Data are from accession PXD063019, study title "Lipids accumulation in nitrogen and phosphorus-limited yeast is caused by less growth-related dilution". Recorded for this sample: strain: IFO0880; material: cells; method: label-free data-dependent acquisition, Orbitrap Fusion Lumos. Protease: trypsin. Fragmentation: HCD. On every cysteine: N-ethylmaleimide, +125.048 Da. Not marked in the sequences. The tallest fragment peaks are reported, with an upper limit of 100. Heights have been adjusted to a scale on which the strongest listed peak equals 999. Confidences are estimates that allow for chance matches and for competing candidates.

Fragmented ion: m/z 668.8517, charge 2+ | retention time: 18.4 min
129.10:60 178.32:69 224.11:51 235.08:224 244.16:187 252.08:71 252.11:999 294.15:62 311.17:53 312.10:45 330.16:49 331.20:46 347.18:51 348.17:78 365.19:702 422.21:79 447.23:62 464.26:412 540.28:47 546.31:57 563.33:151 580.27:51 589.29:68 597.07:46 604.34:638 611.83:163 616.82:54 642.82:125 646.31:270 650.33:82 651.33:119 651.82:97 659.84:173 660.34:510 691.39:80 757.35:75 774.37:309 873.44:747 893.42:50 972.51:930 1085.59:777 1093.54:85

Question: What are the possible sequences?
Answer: NHLVVQGGGSGSPK (secure)

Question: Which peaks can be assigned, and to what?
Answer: 129.10 [y1-H2O] | 224.11 [a2] | 235.08 [b2-NH3] | 244.16 [y2] | 252.11 [b2] | 331.20 [y3] | 347.18 [b3-H2O] | 348.17 [b3-NH3] | 365.19 [b3] | 447.23 [b4-NH3] | 464.26 [b4] | 563.33 [b5] | 589.29 [y7] | 611.83 [y13²⁺] | 646.31 [y8] | 659.84 [p-H2O²⁺] | 660.34 [p-NH3²⁺] | 691.39 [b6] | 757.35 [y9-NH3] | 774.37 [y9] | 873.44 [y10] | 972.51 [y11] | 1085.59 [y12] | 1093.54 [b12]

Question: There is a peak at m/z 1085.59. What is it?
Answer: That's y12 at m/z 1085.59, in other words the last 12 residues (LVVQGGGSGSPK), charge 1+.